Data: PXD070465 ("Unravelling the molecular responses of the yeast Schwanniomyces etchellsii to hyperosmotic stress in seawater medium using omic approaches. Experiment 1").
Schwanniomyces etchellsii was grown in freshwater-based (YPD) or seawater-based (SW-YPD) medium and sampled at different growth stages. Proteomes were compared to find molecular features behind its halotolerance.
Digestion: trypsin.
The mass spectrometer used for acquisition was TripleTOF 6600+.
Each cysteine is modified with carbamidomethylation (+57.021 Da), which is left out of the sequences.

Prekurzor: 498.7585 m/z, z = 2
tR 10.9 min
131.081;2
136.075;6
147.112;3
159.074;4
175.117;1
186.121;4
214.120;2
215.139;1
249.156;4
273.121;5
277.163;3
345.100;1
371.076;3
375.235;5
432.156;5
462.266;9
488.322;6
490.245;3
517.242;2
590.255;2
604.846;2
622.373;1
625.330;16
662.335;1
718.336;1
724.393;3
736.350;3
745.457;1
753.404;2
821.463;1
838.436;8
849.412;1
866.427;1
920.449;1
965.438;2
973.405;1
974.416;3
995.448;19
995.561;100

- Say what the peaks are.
  175.117 is y1 +R; 375.235 is y3 +SI; 462.266 is y4 +S; 625.330 is y5 +Y; 724.393 is y6 +V; 838.436 is y7 +N; 159.074 is b2 +SA; 273.121 is b3 +N; 517.242 is b5-H2O; 131.081 is a2; 490.245 is precursor-NH3^2+; 136.075 is Y immonium

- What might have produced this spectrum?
  SANVYSSIR [0.99]